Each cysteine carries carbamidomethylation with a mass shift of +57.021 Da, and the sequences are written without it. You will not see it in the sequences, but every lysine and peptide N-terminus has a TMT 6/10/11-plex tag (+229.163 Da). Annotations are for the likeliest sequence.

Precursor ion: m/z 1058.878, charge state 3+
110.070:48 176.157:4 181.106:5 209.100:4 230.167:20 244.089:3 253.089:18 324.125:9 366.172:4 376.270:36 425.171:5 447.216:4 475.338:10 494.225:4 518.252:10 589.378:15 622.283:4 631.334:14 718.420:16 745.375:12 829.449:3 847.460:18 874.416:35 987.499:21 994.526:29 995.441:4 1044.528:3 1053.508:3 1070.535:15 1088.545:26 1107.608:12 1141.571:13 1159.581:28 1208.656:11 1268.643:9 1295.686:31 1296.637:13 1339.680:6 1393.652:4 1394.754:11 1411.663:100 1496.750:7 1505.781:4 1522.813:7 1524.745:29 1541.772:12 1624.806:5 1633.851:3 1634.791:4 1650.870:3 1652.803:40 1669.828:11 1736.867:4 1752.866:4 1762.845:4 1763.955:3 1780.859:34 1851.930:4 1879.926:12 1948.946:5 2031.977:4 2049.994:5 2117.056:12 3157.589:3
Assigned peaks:
110.070,imm H
181.106,AH-28 internal
209.100,AH internal
230.167,cleaved tag
244.089,NE internal
253.089,HD internal
324.125,AHD internal
366.172,HDL internal
376.270,y1
425.171,TAHD internal
447.216,b2
475.338,y2
494.225,HDLQ internal
518.252,b3
589.378,y3
631.334,b4
718.420,y4
745.375,b5
829.449,y5-18
847.460,y5
874.416,b6
987.499,b7
994.526,y6
1070.535,b8-18
1088.545,b8
1107.608,y7
1141.571,b9-18
1159.581,b9
1208.656,y8
1268.643,a10
1295.686,y9
1296.637,b10
1393.652,b11-18
1394.754,y10
1411.663,b11
1496.750,a12
1505.781,y11-17
1522.813,y11
1524.745,b12
1624.806,a13
1633.851,y12-17
1634.791,b13-18
1650.870,y12
1652.803,b13
1752.866,a14
1762.845,b14-18
1763.955,y13
1780.859,b14
1851.930,a15
1879.926,b15
1948.946,b16-18
2049.994,b17-18
Top hit: GCALNELTAHDLQQVSTLFEENVK
How sure: 0.90
Share of listed intensity explained: 92% | Bond coverage: 22 of 23 | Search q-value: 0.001 | Species: Nematostella vectensis

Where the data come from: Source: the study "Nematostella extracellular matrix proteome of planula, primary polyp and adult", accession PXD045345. This one is from Nematostella vectensis. Sample conditions: material: decellularized mesoglea (extracellular matrix). The proteins had been digested by trypsin. For these measurements the instrument was Q Exactive.